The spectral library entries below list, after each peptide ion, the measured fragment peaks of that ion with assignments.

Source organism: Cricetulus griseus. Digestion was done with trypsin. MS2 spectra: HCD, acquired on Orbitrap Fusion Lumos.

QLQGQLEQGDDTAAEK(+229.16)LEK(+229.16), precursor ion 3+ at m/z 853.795
141.066, 11
169.061, 21
169.133, 7
178.261, 100
186.087, 51 [int QG]
196.144, 45
197.128, 84
203.114, 13
214.155, 63 [a(2)]
215.139, 8 [int LE-CO]
224.139, 50 [b(2)-H2O]
225.123, 32 [b(2)-NH3]
230.170, 95 [cleaved tag]
240.098, 12
242.150, 31 [b(2)]
243.134, 10 [int LE]
248.181, 12
254.150, 10
280.093, 8
282.145, 7
294.952, 7
296.135, 18
297.119, 78
299.171, 16 [int LQG]
314.146, 37 [int QGQ]
325.188, 11
352.199, 25 [b(3)-H2O]
353.182, 96 [b(3)-NH3]
365.183, 22
370.209, 13 [b(3)]
371.194, 7 [int QLE]
376.276, 63 [y(1)]
382.208, 9
409.219, 15 [b(4)-H2O]
410.203, 48 [b(4)-NH3]
427.230, 21 [b(4)]
488.334, 33 [y(4)++]
505.319, 34 [y(2)]
537.279, 14 [b(5)-H2O]
538.263, 17 [b(5)-NH3]
552.855, 24 [y(5)++]
555.289, 8 [b(5)]
588.374, 40 [y(6)++]
618.403, 42 [y(3)]
623.893, 22 [y(7)++]
651.346, 9 [b(6)-NH3]
673.912, 8
674.416, 82 [y(8)++]
730.429, 6
731.930, 52 [y(9)++]
789.442, 25 [y(10)++]
808.947, 10 [y(11)-H2O++]
817.450, 8
817.954, 77 [y(11)++]
818.539, 9
820.546, 8
821.539, 9
848.124, 13 [prec-NH3+++]
864.467, 8
872.975, 14 [y(12)-H2O++]
873.472, 40 [y(12)-NH3++]
881.982, 28 [y(12)++]
928.988, 13
937.500, 32 [y(13)-H2O++]
946.504, 47 [y(13)++]
950.584, 12
952.002, 6
975.660, 24 [y(4)]
1003.048, 35 [y(14)++]
1021.622, 11
1058.564, 13 [y(15)-NH3++]
1087.075, 9 [y(16)-NH3++]
1095.587, 19 [y(16)++]
1104.705, 17 [y(5)]
1151.107, 8 [y(17)-NH3++]
1175.740, 31 [y(6)]
1190.702, 13
1193.707, 16
1194.119, 6
1246.778, 16 [y(7)]
1305.714, 7
1307.742, 9
1308.738, 11
1347.828, 11 [y(8)]
1387.700, 13
1462.849, 7 [y(9)]
1477.778, 10
1479.779, 7
1480.783, 16
1498.725, 7
1516.736, 7
1588.812, 8
1589.815, 12
1591.826, 10
1634.906, 13 [y(11)]
1716.877, 6
1735.873, 7
1737.879, 14
1850.968, 12
1991.474, 12
Probability: 0.99

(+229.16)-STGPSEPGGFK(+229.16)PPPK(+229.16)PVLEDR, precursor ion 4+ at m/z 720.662
120.081, 14 [Imm-F]
155.126, 5
173.150, 6
175.119, 55 [y(1)]
175.156, 5
178.261, 12
185.056, 9
186.153, 4
188.160, 5
203.066, 5
212.103, 4 [int PGG]
217.082, 5 [int SE]
230.171, 100 [cleaved tag]
231.061, 8
245.077, 6 [int ED]
248.181, 18
289.208, 6 [a(1)]
290.146, 35 [y(2)]
313.244, 6
317.203, 17 [b(1)]
331.177, 5
358.719, 9
376.277, 7
386.261, 6
390.256, 5 [a(2)]
418.250, 12 [b(2)]
455.319, 4 [int K(+229.16)P]
475.272, 28 [b(3)]
478.317, 4
532.274, 4 [y(4)]
552.372, 4 [int K(+229.16)PP]
562.356, 6 [int GFK(+229.16)]
591.857, 10 [y(8)++]
619.378, 7 [int GGFK(+229.16)]
631.362, 8 [a(5)]
636.433, 5
640.383, 29 [y(9)++]
641.346, 9 [b(5)-H2O]
646.725, 5 [y(13)+++]
649.424, 11 [int K(+229.16)PPP]
659.357, 22 [b(5)]
682.927, 6
688.435, 8
688.909, 48 [y(10)++]
696.445, 4
698.083, 41 [y(15)+++]
708.754, 5
709.405, 5
711.906, 5
716.161, 5 [prec-H2O++++]
716.429, 26 [int PGGFK(+229.16)]
718.085, 13 [b(15)+++]
728.395, 32 [y(6)]
732.207, 4
732.408, 8
732.608, 6
732.809, 4
738.418, 20
752.415, 52 [b(11)++]
760.405, 26 [a(6)]
770.390, 7 [b(6)-H2O]
788.400, 67 [b(6)]
800.941, 4 [b(12)++]
802.455, 4 [y(18)+++]
821.476, 6
859.493, 4
864.168, 7 [b(19)+++]
867.538, 4 [y(11)++]
884.160, 5
902.508, 13 [b(20)+++]
907.838, 11
908.174, 21
915.257, 4
942.475, 6 [b(8)]
959.563, 7
968.060, 7
998.092, 6 [y(14)++]
999.496, 11 [b(9)]
1046.620, 23 [y(15)++]
1087.671, 5
1105.646, 7
1118.569, 7 [a(10)]
1146.565, 12 [b(10)]
1154.655, 4 [y(17)++]
1163.590, 15
1182.705, 15 [y(8)]
1202.696, 12
1218.688, 6
1219.694, 7
1220.694, 8
1222.693, 9
1279.758, 22 [y(9)]
1282.692, 6
1283.693, 7
1285.698, 7
1286.696, 14
1349.705, 5
1359.789, 4 [y(10)-NH3]
1376.811, 49 [y(10)]
1503.820, 5 [b(11)]
Probability: 0.99

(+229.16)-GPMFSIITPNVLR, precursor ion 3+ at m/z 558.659
120.081, 32 [Imm-F]
137.974, 2
149.049, 2
158.093, 2 [y(1)-NH3]
159.092, 3
161.149, 2
171.113, 3 [int TP-CO]
173.128, 5 [int SI-CO]
175.119, 21 [y(1)]
178.256, 6
178.262, 68
178.628, 7
183.149, 3
186.124, 3 [int NV-CO]
187.144, 6 [int IT-CO]
191.507, 2
192.626, 3
199.107, 4 [int TP]
199.181, 3
201.123, 3 [int SI]
207.446, 2
211.144, 2
212.103, 18 [int PN]
213.160, 3 [int VL]
214.118, 3 [int NV]
215.139, 6 [int IT]
217.097, 8
230.170, 17 [cleaved tag]
248.181, 7
261.750, 3
271.177, 5 [y(2)-NH3]
287.192, 16 [b(1)]
288.204, 3 [y(2)]
299.688, 15 [y(5)++]
311.171, 20 [int PNV]
319.983, 3
331.219, 6
343.255, 3
344.100, 2
357.510, 2
366.192, 11
376.277, 3
384.225, 2
384.245, 7 [b(2)]
387.272, 3 [y(3)]
408.736, 4
412.218, 3 [int TPNV]
424.254, 3 [int PNVL]
427.285, 3
439.287, 6
444.302, 5
454.017, 3
456.339, 3
467.260, 2
480.772, 4
484.288, 10 [y(4)-NH3]
487.291, 21 [a(3)]
492.483, 3
501.315, 18 [y(4)]
514.283, 3
515.285, 68 [b(3)]
530.350, 8
571.342, 5 [y(10)-H2O++]
581.342, 11 [y(5)-NH3]
593.398, 5
598.368, 89 [y(5)]
634.359, 20 [a(4)]
638.360, 3
645.345, 3
655.389, 25
662.354, 56 [b(4)]
681.401, 3 [y(6)-H2O]
699.415, 56 [y(6)]
721.391, 20 [a(5)]
731.335, 2
731.375, 72 [b(5)-H2O]
748.388, 3
749.386, 100 [b(5)]
757.422, 3
758.431, 3
794.490, 7 [y(7)-H2O]
812.500, 53 [y(7)]
816.463, 5
834.476, 19 [a(6)]
844.458, 8 [b(6)-H2O]
862.470, 32 [b(6)]
925.583, 8 [y(8)]
975.552, 3 [b(7)]
1012.615, 9 [y(9)]
1036.442, 3
1462.687, 3
1575.301, 3
Probability: 0.99

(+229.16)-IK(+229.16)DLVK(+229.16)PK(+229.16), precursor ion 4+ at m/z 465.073
120.081, 5
155.126, 5
158.092, 4
158.130, 6
173.150, 6
175.119, 10
175.156, 4
176.160, 4
178.261, 32
186.153, 4
188.160, 6
230.170, 100 [cleaved tag]
247.177, 3
248.181, 75
259.140, 7
276.167, 5
283.205, 4
297.203, 11
303.223, 3
313.244, 4
315.260, 19 [a(1)]
319.210, 4
329.239, 4
336.763, 3
341.564, 4
343.255, 42 [b(1)]
350.761, 5 [b(2)++]
359.766, 4
372.283, 4
376.276, 30 [y(1)]
379.906, 6
386.261, 4
408.273, 50 [b(3)++]
415.797, 5 [y(3)++]
428.343, 6
440.307, 4
445.768, 4
447.313, 4
452.989, 4
455.316, 3 [y(2)-H2O]
456.338, 50
460.269, 5
462.322, 5 [b(6)+++]
473.329, 49 [y(2)]
489.361, 7
500.678, 6
505.679, 4 [y(7)+++]
514.350, 6 [b(5)++]
521.873, 17 [y(5)++]
543.374, 11
545.315, 5
554.394, 4
562.049, 4
562.717, 5
567.054, 11
567.387, 72
569.356, 7
570.420, 3 [int LVK(+229.16)]
577.053, 6
579.387, 4 [y(6)++]
583.805, 4
586.378, 3 [int K(+229.16)DL]
593.398, 11
602.445, 4
614.418, 7
614.916, 8
619.378, 4
619.878, 7
620.318, 6
633.340, 5
648.390, 9
658.414, 5
661.422, 5
672.453, 3
673.460, 6
679.454, 4
700.501, 15
721.367, 12
735.997, 4
763.504, 4
766.010, 5
771.012, 9
771.534, 11
772.015, 34
773.537, 24
774.023, 20
775.022, 20
775.543, 35
815.541, 6 [b(3)]
830.586, 7 [y(3)]
870.566, 4
872.572, 4
888.621, 3
928.625, 3 [b(4)]
1018.499, 6
1027.692, 5 [b(5)]
1070.702, 6
1076.710, 5
1385.894, 8
1388.894, 4
Probability: 0.95

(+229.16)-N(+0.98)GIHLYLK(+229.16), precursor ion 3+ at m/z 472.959
120.081, 3
136.076, 9 [Imm-Y]
173.150, 4
175.119, 3
175.156, 2
176.160, 3
178.257, 2
178.264, 5
186.153, 2
188.160, 2
199.108, 3
216.098, 2
219.147, 2
221.160, 1
223.155, 4 [int IH-CO]
227.103, 2
229.167, 2
230.170, 76 [cleaved tag]
248.181, 9
249.160, 6 [int LY-CO]
251.150, 3 [int IH]
273.213, 3
277.155, 2 [int LY]
288.203, 3
295.684, 2
301.208, 2
301.244, 3
303.682, 1
304.690, 4
308.172, 2 [int GIH]
312.687, 28
313.244, 3
315.203, 3
315.260, 3
317.203, 2 [a(1)]
318.213, 3
319.210, 7
326.183, 2
326.685, 37 [b(4)++]
329.239, 5
330.234, 2
330.271, 5
332.231, 1
343.255, 3
345.198, 24 [b(1)]
358.229, 2 [y(7)+++]
359.213, 4
359.250, 2 [y(1)-NH3]
365.720, 2
369.230, 2
374.224, 3 [a(2)]
375.273, 2
376.276, 86 [y(1)]
383.227, 3 [b(5)++]
386.261, 6
388.240, 2
396.203, 1
402.219, 33 [b(2)]
408.273, 6
424.292, 3
430.250, 1
430.286, 2
442.323, 4
445.261, 2
445.299, 2
455.318, 5
458.281, 2
458.797, 2
458.849, 3
480.834, 4
486.306, 2
487.308, 52 [a(3)]
488.358, 1
489.361, 43 [y(2)]
495.294, 1
504.335, 6
514.301, 3
515.303, 100 [b(3)]
528.380, 1
543.371, 2
545.356, 3
571.366, 9
608.373, 1
624.367, 13 [a(4)]
631.325, 8
633.377, 6
651.360, 1
651.421, 2
652.362, 26 [b(4)]
652.423, 49 [y(3)]
656.419, 2
657.419, 5
685.408, 6
730.430, 2
737.450, 1 [a(5)]
765.447, 2 [b(5)]
765.507, 15 [y(4)]
787.491, 2
789.502, 1
806.542, 1
Probability: 0.99